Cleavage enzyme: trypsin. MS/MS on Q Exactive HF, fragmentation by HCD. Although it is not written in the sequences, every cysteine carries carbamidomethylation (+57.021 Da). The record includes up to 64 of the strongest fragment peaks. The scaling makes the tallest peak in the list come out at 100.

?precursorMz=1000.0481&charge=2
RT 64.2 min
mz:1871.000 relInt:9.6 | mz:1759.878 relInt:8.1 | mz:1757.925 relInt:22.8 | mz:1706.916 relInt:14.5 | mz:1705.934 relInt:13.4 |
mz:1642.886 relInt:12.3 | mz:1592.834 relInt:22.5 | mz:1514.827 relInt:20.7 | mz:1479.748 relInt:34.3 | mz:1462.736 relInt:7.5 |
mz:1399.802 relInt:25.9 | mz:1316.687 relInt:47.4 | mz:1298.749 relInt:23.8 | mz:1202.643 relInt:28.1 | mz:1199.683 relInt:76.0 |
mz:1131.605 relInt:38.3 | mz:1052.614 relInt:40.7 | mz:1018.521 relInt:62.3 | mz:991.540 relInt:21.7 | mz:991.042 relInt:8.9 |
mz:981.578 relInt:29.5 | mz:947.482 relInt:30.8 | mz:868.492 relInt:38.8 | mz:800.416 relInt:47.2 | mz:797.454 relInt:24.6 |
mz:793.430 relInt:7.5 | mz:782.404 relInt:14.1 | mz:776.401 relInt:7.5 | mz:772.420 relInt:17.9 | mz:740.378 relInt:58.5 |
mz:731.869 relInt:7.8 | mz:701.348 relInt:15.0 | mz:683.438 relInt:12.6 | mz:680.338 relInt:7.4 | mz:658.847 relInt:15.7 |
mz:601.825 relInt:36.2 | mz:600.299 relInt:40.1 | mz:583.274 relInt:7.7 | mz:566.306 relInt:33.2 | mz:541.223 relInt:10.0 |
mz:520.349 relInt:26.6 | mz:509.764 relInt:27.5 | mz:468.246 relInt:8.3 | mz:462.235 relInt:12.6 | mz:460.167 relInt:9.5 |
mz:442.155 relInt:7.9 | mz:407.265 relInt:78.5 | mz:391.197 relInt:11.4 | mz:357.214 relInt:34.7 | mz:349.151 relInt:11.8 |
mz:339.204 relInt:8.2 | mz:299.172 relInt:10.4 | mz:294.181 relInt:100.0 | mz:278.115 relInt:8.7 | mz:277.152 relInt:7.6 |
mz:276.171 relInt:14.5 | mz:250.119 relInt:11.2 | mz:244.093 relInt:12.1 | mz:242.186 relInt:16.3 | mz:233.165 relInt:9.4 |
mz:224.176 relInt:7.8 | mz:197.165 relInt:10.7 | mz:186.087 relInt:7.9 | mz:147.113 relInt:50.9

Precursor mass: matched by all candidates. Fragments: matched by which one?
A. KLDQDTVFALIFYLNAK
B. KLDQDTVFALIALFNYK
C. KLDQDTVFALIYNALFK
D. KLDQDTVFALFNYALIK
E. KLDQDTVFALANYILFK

Option E: KLDQDTVFALANYILFK. Number of matched b and y ions: 21 for A, 21 for B, 25 for C, 21 for D and 32 for E.

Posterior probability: 99%
Labelled peaks: 147.113 is y1 | 186.087 is internal AN | 224.176 is b2-H2O | 242.186 is b2 | 244.093 is internal DQ | 250.119 is internal NY-CO | 276.171 is y2-H2O | 277.152 is y2-NH3 | 278.115 is internal NY | 294.181 is y2 | 299.172 is internal LAN | 339.204 is b3-H2O | 349.151 is internal ANY | 357.214 is b3 | 391.197 is internal NYI | 407.265 is y3 | 460.167 is internal DQDT | 462.235 is internal LANY | 468.246 is b4-NH3 | 509.764 is b9++ | 520.349 is y4 | 566.306 is b10++ | 583.274 is b5-NH3 | 600.299 is b5 | 601.825 is b11++ | 658.847 is b12++ | 701.348 is b6 | 731.869 is b13-NH3++ | 740.378 is b13++ | 772.420 is a7 | 782.404 is b7-H2O | 797.454 is y6 | 800.416 is b7 | 868.492 is y7 | 947.482 is b8 | 981.578 is y8 | 991.042 is parent-H2O++ | 991.540 is parent-NH3++ | 1018.521 is b9 | 1052.614 is y9 | 1131.605 is b10 | 1199.683 is y10 | 1202.643 is b11 | 1298.749 is y11 | 1316.687 is b12 | 1399.802 is y12 | 1479.748 is b13 | 1514.827 is y13 | 1592.834 is b14 | 1642.886 is y14 | 1757.925 is y15 | 1871.000 is y16